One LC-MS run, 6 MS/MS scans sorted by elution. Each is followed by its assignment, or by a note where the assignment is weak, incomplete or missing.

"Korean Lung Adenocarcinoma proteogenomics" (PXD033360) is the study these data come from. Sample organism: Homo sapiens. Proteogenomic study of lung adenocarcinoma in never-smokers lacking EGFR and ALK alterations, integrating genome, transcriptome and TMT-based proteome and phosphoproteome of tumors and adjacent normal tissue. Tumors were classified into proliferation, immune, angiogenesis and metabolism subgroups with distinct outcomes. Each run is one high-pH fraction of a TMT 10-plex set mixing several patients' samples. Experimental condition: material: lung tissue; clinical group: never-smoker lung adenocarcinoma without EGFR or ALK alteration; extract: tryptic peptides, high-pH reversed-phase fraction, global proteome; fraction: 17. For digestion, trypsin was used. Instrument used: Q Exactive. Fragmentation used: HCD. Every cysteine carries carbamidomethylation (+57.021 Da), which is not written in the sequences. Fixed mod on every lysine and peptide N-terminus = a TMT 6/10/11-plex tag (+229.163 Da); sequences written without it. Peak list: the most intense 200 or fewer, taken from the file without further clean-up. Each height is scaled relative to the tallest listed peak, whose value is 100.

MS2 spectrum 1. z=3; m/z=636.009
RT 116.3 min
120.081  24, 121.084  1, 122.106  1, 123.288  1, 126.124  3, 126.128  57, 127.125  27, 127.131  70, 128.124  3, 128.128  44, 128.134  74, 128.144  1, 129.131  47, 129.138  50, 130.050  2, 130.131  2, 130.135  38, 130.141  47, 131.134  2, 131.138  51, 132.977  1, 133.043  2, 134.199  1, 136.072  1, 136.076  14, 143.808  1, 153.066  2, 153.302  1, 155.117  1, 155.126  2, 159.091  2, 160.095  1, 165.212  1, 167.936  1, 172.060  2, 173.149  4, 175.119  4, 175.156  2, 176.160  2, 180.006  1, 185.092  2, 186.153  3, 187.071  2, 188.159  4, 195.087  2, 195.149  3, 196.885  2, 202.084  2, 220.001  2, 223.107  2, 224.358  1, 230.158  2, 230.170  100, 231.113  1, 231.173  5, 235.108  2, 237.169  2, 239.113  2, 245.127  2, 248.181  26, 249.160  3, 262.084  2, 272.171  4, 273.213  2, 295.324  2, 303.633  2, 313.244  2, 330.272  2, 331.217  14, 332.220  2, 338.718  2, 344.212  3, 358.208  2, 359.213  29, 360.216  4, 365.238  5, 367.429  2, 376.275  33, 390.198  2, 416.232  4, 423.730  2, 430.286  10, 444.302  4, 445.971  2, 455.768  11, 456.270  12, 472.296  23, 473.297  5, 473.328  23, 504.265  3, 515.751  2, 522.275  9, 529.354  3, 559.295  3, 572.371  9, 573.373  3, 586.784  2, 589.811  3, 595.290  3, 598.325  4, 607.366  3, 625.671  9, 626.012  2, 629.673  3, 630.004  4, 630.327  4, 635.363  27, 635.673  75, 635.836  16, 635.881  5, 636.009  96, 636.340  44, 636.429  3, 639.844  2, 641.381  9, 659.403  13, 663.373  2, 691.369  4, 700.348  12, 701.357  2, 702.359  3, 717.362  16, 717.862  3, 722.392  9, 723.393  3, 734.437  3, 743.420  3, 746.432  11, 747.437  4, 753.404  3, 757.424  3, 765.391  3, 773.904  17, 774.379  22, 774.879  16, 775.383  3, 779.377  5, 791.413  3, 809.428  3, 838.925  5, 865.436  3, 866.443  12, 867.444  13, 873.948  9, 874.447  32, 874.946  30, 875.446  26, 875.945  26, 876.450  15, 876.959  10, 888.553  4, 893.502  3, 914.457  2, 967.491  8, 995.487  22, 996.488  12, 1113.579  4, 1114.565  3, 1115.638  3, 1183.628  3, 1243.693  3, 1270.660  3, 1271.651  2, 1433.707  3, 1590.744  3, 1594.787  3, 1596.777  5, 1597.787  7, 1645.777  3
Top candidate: ELYSSGEFSSGRK selected as M+1
Estimated probability: 99%
Ion assignments:
- 120.081: F immonium
- 121.084: F immonium 13C
- 126.124: tag reporter
- 126.128: tag reporter
- 127.125: tag reporter
- 127.131: tag reporter
- 128.124: tag reporter
- 128.128: tag reporter
- 128.134: tag reporter
- 129.131: tag reporter
- 129.138: tag reporter
- 130.131: tag reporter
- 130.135: tag reporter
- 130.141: tag reporter
- 131.134: tag reporter
- 131.138: tag reporter
- 136.076: Y immonium
- 230.170: tag ion
- 231.173: tag ion 13C
- 331.217: a1+
- 332.220: a1+ 13C
- 338.718: y4++
- 359.213: b1+
- 360.216: b1+ 13C
- 376.275: y1+
- 444.302: a2+
- 455.768: y6++
- 456.270: y6++ 13C
- 472.296: b2+
- 473.297: b2+ 13C
- 572.371: y3-NH3+
- 573.373: y3-NH3+ 13C
- 607.366: a3+
- 629.673: precursor-H2O+++
- 630.004: precursor-NH3+++
- 635.673: precursor+++
- 636.009: precursor+++ 13C
- 636.340: precursor+++ 13C2
- 659.403: y4-NH3+
- 717.362: y11++
- 717.862: y11++ 13C
- 722.392: b4+
- 723.393: b4+ 13C
- 746.432: y5-NH3+
- 747.437: y5-NH3+ 13C
- 765.391: y12-NH3++
- 773.904: y12++
- 791.413: b5-H2O+
- 809.428: b5+
- 866.443: b6+
- 867.444: b6+ 13C
- 893.502: y6-NH3+
- 967.491: a7+
- 995.487: b7+
- 996.488: b7+ 13C
- 1183.628: y9+
- 1270.660: y10+
- 1433.707: y11+

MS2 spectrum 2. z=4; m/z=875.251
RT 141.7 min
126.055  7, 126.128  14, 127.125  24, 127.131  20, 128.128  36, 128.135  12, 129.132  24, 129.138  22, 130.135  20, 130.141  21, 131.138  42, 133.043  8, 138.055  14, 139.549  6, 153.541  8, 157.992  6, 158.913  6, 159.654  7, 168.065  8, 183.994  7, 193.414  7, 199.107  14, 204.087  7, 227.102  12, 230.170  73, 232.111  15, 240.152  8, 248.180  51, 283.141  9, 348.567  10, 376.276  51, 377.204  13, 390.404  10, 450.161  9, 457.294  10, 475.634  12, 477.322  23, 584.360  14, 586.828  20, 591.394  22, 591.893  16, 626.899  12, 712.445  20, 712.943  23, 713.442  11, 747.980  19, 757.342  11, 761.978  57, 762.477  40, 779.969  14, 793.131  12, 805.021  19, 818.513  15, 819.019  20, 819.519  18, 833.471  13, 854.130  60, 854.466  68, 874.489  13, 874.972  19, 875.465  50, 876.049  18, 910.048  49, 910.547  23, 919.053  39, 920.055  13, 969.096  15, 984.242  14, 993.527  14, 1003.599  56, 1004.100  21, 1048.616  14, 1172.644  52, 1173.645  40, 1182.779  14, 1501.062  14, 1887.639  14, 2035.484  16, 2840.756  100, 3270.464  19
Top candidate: KRPLLDNQVINSVCVQPELQNNTK selected as M+3
Estimated probability: 90%
Ion assignments:
- 126.128: tag reporter
- 127.125: tag reporter
- 127.131: tag reporter
- 128.128: tag reporter
- 128.135: tag reporter
- 129.132: tag reporter
- 129.138: tag reporter
- 130.135: tag reporter
- 130.141: tag reporter
- 131.138: tag reporter
- 133.043: C(cam) immonium
- 230.170: tag ion
- 376.276: y1+
- 477.322: y2+
- 586.828: y8++
- 591.394: b6++
- 591.893: b6++ 13C
- 712.445: b8++
- 712.943: b8++ 13C
- 713.442: b8++ 13C2
- 761.978: b9++
- 762.477: b9++ 13C
- 818.513: b10++
- 819.019: b10++ 13C
- 819.519: b10++ 13C2
- 833.471: y5+
- 910.048: b12-H2O++
- 910.547: b12-H2O++ 13C
- 919.053: b12++
- 1048.616: b14++
- 1172.644: y8+
- 1173.645: y8+ 13C

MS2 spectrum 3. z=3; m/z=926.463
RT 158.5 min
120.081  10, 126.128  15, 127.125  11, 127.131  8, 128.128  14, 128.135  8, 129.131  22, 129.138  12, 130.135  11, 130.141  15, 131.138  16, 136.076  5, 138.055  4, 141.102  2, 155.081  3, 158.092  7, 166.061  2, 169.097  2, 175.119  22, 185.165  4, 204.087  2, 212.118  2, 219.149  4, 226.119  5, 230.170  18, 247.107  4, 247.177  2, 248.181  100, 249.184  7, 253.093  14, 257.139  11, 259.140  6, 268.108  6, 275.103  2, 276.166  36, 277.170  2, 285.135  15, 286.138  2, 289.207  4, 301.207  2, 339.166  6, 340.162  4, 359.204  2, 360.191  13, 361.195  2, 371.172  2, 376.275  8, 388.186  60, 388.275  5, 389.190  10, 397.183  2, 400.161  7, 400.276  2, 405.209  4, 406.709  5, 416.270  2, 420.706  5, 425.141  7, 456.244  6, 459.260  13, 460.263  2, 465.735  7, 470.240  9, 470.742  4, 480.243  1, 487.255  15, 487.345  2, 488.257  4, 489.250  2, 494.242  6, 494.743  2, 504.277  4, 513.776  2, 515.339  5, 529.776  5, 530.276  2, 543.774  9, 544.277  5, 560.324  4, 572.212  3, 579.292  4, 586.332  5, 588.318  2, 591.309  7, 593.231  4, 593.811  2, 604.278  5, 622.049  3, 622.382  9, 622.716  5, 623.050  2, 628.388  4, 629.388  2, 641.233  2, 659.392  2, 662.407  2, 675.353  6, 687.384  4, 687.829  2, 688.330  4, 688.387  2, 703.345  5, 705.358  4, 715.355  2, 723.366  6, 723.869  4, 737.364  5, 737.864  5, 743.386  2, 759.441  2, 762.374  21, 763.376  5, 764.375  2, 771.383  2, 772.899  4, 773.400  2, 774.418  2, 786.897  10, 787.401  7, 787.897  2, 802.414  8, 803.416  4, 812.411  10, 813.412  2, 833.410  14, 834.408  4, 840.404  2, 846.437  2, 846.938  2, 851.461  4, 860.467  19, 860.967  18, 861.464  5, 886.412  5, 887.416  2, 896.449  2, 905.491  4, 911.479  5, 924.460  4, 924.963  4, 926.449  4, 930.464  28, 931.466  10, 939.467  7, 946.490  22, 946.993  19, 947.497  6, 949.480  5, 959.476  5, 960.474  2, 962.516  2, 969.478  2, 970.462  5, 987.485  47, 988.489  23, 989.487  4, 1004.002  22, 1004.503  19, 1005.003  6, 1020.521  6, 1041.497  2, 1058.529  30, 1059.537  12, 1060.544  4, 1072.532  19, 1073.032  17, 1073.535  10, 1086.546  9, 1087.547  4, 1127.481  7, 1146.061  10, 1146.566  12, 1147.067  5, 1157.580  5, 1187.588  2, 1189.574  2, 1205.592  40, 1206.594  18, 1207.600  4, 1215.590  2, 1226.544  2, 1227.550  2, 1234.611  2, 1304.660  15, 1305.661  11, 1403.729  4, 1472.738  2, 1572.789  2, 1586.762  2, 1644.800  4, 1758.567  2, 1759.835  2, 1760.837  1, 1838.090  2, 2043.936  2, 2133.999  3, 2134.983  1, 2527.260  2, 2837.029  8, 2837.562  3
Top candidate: Q(-nh3)YLVFHDGDSVVFAGPAGNSVETR
Estimated probability: 65%
Ion assignments:
- 120.081: F immonium
- 126.128: tag reporter
- 127.125: tag reporter
- 127.131: tag reporter
- 128.128: tag reporter
- 128.135: tag reporter
- 129.131: tag reporter
- 129.138: tag reporter
- 130.135: tag reporter
- 130.141: tag reporter
- 131.138: tag reporter
- 136.076: Y immonium
- 141.102: internal PA-CO
- 155.081: internal GP
- 158.092: y1-NH3+
- 169.097: internal PA
- 175.119: y1+
- 226.119: internal AGP
- 230.170: tag ion
- 253.093: internal HD
- 257.139: internal FH-CO
- 259.140: y2-NH3+
- 276.166: y2+
- 277.170: y2+ 13C
- 285.135: internal FH
- 286.138: internal FH 13C
- 340.162: internal PAGN
- 388.186: y3-NH3+
- 389.190: y3-NH3+ 13C
- 400.161: internal FHD
- 405.209: y3+
- 425.141: internal HDGD
- 465.735: y9++
- 487.255: y4-NH3+
- 488.257: y4-NH3+ 13C
- 494.242: y10++
- 494.743: y10++ 13C
- 504.277: y4+
- 591.309: y5+
- 687.829: b10++
- 688.330: y6-NH3+
- 705.358: y6+
- 737.364: b11++
- 737.864: b11++ 13C
- 762.374: y7+
- 763.376: y7+ 13C
- 764.375: y7+ 13C2
- 786.897: b12++
- 787.401: b12++ 13C
- 787.897: b12++ 13C2
- 833.410: y8+
- 834.408: y8+ 13C
- 924.460: b15++
- 924.963: b15++ 13C
- 930.464: y9+
- 931.466: y9+ 13C
- 969.478: y10-H2O+
- 970.462: y10-NH3+
- 987.485: y10+
- 988.489: y10+ 13C
- 989.487: y10+ 13C2
- 1041.497: y11-NH3+
- 1058.529: y11+
- 1059.537: y11+ 13C
- 1060.544: y11+ 13C2
- 1187.588: y12-H2O+
- 1205.592: y12+
- 1206.594: y12+ 13C
- 1207.600: y12+ 13C2
- 1304.660: y13+
- 1305.661: y13+ 13C
- 1403.729: y14+
- 1472.738: y15-H2O+
- 1572.789: b12+
- 1644.800: y17-H2O+
- 1759.835: y18-H2O+
- 1760.837: y18-H2O+ 13C
- 2043.936: y20-H2O+

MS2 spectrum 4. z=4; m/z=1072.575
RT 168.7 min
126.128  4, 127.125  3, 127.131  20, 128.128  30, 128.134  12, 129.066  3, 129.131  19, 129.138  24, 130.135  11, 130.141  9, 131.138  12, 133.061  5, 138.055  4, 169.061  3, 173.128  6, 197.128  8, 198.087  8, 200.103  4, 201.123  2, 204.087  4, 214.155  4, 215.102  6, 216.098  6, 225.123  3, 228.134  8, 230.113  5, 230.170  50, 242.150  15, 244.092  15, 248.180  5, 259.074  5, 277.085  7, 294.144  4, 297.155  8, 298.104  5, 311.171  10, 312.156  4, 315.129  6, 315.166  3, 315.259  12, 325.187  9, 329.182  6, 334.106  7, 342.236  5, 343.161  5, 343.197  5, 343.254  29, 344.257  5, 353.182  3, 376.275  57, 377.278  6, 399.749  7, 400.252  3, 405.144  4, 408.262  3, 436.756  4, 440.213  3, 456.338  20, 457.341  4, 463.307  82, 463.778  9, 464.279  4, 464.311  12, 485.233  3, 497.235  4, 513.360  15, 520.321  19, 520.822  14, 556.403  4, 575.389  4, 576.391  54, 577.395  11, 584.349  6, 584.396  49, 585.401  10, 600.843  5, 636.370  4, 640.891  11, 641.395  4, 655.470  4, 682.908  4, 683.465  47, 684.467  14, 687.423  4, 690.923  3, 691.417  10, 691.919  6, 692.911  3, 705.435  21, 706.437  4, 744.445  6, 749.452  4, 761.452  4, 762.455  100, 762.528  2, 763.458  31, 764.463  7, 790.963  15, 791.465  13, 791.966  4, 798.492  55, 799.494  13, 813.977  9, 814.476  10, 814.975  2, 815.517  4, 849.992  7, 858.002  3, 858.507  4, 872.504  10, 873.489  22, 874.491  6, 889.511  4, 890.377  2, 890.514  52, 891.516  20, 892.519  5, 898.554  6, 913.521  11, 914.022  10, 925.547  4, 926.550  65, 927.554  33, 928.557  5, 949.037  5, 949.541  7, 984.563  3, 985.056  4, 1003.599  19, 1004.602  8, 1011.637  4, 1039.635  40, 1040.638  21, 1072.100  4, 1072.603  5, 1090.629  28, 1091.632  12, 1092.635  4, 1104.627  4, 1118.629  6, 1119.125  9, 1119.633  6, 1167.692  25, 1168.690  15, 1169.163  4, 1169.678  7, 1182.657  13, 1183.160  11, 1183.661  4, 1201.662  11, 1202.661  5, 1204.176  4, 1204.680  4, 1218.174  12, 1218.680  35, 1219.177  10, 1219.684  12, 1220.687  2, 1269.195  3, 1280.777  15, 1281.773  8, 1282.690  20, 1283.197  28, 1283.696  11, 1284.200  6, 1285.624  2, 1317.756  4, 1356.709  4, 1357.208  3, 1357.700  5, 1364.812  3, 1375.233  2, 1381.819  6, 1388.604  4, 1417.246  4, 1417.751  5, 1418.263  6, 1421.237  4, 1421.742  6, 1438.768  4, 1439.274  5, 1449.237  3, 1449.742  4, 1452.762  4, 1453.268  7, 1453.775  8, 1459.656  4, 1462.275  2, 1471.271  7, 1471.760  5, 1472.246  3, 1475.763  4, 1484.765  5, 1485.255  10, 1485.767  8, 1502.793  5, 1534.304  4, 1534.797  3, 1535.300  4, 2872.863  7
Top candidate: IIGAVDQIQLTQAQLEERQAEM(ox)EGAVQSIQGELSK selected as M+2
Estimated probability: 99%
Ion assignments:
- 126.128: tag reporter
- 127.125: tag reporter
- 127.131: tag reporter
- 128.128: tag reporter
- 128.134: tag reporter
- 129.066: internal GA
- 129.131: tag reporter
- 129.138: tag reporter
- 130.135: tag reporter
- 130.141: tag reporter
- 131.138: tag reporter
- 173.128: internal SI-CO
- 198.087: internal QS-H2O
- 200.103: internal QA
- 201.123: internal SI
- 214.155: internal QI-CO
- 215.102: internal VD
- 216.098: internal QS
- 228.134: internal VQ
- 230.113: internal TQ
- 230.170: tag ion
- 242.150: internal QI
- 244.092: internal DQ
- 259.074: internal EM(ox)-H2O
- 277.085: internal EM(ox)
- 297.155: internal VQS-H2O
- 311.171: internal QSI-H2O
- 315.129: internal QGE
- 315.166: internal VQS
- 315.259: a1+
- 325.187: internal QLT-H2O
- 329.182: internal QSI
- 334.106: internal M(ox)EG
- 343.161: internal VDQ
- 343.197: internal QLT
- 343.254: b1+
- 344.257: b1+ 13C
- 376.275: y1+
- 377.278: y1+ 13C
- 405.144: internal M(ox)EGA
- 436.756: y6-H2O++
- 456.338: b2+
- 457.341: b2+ 13C
- 463.307: y2+
- 464.311: y2+ 13C
- 485.233: internal DQIQ
- 513.360: b3+
- 556.403: a4+
- 576.391: y3+
- 577.395: y3+ 13C
- 584.396: b4+
- 585.401: b4+ 13C
- 600.843: y9-H2O++
- 655.470: a5+
- 683.465: b5+
- 684.467: b5+ 13C
- 687.423: y4-H2O+
- 705.435: y4+
- 706.437: y4+ 13C
- 744.445: y5-H2O+
- 762.455: y5+
- 763.458: y5+ 13C
- 764.463: y5+ 13C2
- 798.492: b6+
- 799.494: b6+ 13C
- 872.504: y6-H2O+
- 873.489: y6-NH3+
- 874.491: y6-NH3+ 13C
- 890.514: y6+
- 891.516: y6+ 13C
- 892.519: y6+ 13C2
- 898.554: a7+
- 926.550: b7+
- 927.554: b7+ 13C
- 928.557: b7+ 13C2
- 1003.599: y7+
- 1004.602: y7+ 13C
- 1011.637: a8+
- 1039.635: b8+
- 1040.638: b8+ 13C
- 1090.629: y8+
- 1091.632: y8+ 13C
- 1092.635: y8+ 13C2
- 1118.629: b18++
- 1119.125: b18++ 13C
- 1119.633: b18++ 13C2
- 1167.692: b9+
- 1168.690: b9+ 13C
- 1182.657: b19++
- 1183.160: b19++ 13C
- 1183.661: b19++ 13C2
- 1201.662: y9-NH3+
- 1202.661: y9-NH3+ 13C
- 1218.174: b20++
- 1218.680: y9+
- 1219.684: y9+ 13C
- 1220.687: y9+ 13C2
- 1280.777: b10+
- 1281.773: b10+ 13C
- 1282.690: b21++
- 1283.197: b21++ 13C
- 1283.696: b21++ 13C2
- 1284.200: b21++ 13C3
- 1317.756: y10+
- 1381.819: b11+
- 1449.237: b24++
- 1449.742: b24++ 13C
- 1475.763: b25-H2O++
- 1484.765: b25++
- 1485.255: b25++ 13C
- 1485.767: b25++ 13C2
- 1534.304: b26++
- 1534.797: b26++ 13C
- 1535.300: b26++ 13C2

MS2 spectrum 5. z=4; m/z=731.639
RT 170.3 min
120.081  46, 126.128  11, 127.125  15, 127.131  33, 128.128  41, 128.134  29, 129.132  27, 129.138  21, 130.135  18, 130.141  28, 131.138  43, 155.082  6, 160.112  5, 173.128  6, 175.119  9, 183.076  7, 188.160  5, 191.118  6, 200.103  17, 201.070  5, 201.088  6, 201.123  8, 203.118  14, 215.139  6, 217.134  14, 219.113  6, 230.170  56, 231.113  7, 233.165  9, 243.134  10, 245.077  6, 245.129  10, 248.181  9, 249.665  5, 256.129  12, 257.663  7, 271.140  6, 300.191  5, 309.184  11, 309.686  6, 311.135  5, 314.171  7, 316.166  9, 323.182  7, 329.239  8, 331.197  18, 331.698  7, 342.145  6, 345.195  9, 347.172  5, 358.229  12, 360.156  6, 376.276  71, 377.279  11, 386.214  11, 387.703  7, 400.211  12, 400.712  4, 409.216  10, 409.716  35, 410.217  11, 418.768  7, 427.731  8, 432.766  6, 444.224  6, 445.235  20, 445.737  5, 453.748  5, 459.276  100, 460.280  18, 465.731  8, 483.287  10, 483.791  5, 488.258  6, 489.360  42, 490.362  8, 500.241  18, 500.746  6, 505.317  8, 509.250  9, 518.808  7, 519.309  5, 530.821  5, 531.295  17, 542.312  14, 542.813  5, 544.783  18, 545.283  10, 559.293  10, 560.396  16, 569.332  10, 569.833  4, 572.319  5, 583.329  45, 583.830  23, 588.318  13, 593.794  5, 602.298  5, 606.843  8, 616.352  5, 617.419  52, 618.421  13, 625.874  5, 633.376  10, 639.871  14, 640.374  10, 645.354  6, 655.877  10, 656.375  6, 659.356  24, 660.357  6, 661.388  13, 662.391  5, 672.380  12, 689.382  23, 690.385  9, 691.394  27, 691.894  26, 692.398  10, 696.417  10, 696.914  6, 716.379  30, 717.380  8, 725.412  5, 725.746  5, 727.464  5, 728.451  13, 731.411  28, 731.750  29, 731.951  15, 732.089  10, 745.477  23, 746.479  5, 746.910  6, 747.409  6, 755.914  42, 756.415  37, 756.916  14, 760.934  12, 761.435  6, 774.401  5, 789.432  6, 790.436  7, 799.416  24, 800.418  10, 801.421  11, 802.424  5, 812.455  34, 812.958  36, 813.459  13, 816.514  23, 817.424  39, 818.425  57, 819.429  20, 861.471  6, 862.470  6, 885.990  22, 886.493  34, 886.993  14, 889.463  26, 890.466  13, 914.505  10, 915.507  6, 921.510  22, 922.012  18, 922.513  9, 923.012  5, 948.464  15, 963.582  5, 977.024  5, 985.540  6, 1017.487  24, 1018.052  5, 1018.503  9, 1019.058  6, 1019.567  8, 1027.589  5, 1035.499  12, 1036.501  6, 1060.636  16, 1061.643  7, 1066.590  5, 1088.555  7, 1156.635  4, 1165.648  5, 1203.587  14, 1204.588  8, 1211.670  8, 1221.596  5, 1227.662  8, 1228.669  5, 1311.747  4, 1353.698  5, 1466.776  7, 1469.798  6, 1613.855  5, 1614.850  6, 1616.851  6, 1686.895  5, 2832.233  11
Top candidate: QM(ox)TFEAQAFLEAVQFFRQEK selected as M+1
Estimated probability: 98%
Ion assignments:
- 120.081: F immonium
- 126.128: tag reporter
- 127.125: tag reporter
- 127.131: tag reporter
- 128.128: tag reporter
- 128.134: tag reporter
- 129.132: tag reporter
- 129.138: tag reporter
- 130.135: tag reporter
- 130.141: tag reporter
- 131.138: tag reporter
- 230.170: tag ion
- 358.229: b1+
- 376.276: y1+
- 377.279: y1+ 13C
- 505.317: y2+
- 542.312: y6++
- 542.813: y6++ 13C
- 616.352: y3-NH3+
- 633.376: y3+
- 655.877: y8++
- 656.375: y8++ 13C
- 689.382: b4-CH4SO+
- 690.385: b4-CH4SO+ 13C
- 691.394: y9++
- 691.894: y9++ 13C
- 692.398: y9++ 13C2
- 746.910: y10-H2O++
- 747.409: y10-H2O++ 13C
- 755.914: y10++
- 756.415: y10++ 13C
- 756.916: y10++ 13C2
- 812.455: y11++
- 812.958: y11++ 13C
- 813.459: y11++ 13C2
- 818.425: b5-CH4SO+
- 819.429: b5-CH4SO+ 13C
- 885.990: y12++
- 886.493: y12++ 13C
- 886.993: y12++ 13C2
- 889.463: b6-CH4SO+
- 890.466: b6-CH4SO+ 13C
- 921.510: y13++
- 922.012: y13++ 13C
- 922.513: y13++ 13C2
- 923.012: y13++ 13C3
- 977.024: y14-NH3++
- 985.540: y14++
- 1066.590: y6-NH3+
- 1088.555: b8-CH4SO+
- 1211.670: y7+

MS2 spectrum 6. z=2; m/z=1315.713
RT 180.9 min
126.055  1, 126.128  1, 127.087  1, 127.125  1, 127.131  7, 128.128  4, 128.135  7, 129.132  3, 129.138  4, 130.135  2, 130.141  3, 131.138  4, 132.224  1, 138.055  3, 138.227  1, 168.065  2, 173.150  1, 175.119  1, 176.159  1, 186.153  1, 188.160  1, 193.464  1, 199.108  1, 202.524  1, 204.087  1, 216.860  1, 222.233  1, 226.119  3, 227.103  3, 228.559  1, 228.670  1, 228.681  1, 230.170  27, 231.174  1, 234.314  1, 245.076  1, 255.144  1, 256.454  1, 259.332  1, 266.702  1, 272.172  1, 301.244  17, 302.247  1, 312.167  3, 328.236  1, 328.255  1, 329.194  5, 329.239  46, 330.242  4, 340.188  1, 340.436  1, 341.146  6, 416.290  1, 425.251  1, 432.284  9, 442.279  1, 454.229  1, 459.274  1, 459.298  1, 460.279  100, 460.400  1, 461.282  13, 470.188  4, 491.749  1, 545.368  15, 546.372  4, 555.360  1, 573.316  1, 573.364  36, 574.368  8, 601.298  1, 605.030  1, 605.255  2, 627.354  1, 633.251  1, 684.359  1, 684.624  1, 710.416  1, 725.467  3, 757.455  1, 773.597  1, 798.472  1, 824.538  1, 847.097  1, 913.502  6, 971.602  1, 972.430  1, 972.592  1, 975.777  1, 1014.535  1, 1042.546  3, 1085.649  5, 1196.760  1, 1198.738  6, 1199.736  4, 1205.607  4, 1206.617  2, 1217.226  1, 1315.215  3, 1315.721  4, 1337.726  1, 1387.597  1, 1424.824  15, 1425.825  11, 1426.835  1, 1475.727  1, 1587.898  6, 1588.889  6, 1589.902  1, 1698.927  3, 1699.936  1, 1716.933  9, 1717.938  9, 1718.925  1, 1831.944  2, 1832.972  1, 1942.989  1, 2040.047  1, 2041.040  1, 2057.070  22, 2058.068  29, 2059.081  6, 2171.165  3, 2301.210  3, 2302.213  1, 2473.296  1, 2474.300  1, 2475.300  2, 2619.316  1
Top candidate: VMIPQDEYPEINFVGLLIGPR selected as M+1
Estimated probability: 99%
Ion assignments:
- 126.128: tag reporter
- 127.125: tag reporter
- 127.131: tag reporter
- 128.128: tag reporter
- 128.135: tag reporter
- 129.132: tag reporter
- 129.138: tag reporter
- 130.135: tag reporter
- 130.141: tag reporter
- 131.138: tag reporter
- 175.119: y1+
- 199.108: internal PE-CO
- 226.119: internal PQ
- 227.103: internal PE
- 230.170: tag ion
- 231.174: tag ion 13C
- 245.076: internal DE
- 255.144: y2-NH3+
- 272.172: y2+
- 301.244: a1+
- 302.247: a1+ 13C
- 312.167: y3-NH3+
- 329.194: y3+
- 329.239: b1+
- 330.242: b1+ 13C
- 340.188: internal PEI
- 341.146: internal PQD
- 425.251: y4-NH3+
- 432.284: a2+
- 442.279: y4+
- 454.229: internal IPQD
- 460.279: b2+
- 461.282: b2+ 13C
- 470.188: internal PQDE
- 545.368: a3+
- 546.372: a3+ 13C
- 555.360: y5+
- 573.364: b3+
- 574.368: b3+ 13C
- 601.298: internal PEINF
- 633.251: internal PQDEY
- 725.467: y7+
- 798.472: b5+
- 824.538: y8+
- 913.502: b6+
- 971.602: y9+
- 1042.546: b7+
- 1085.649: y10+
- 1198.738: y11+
- 1199.736: y11+ 13C
- 1205.607: b8+
- 1206.617: b8+ 13C
- 1315.215: precursor++
- 1315.721: precursor++ 13C
- 1424.824: y13+
- 1425.825: y13+ 13C
- 1426.835: y13+ 13C2
- 1587.898: y14+
- 1588.889: y14+ 13C
- 1589.902: y14+ 13C2
- 1698.927: y15-H2O+
- 1699.936: y15-H2O+ 13C
- 1716.933: y15+
- 1717.938: y15+ 13C
- 1942.989: y17-NH3+
- 2040.047: y18-NH3+
- 2041.040: y18-NH3+ 13C
- 2057.070: y18+
- 2058.068: y18+ 13C
- 2059.081: y18+ 13C2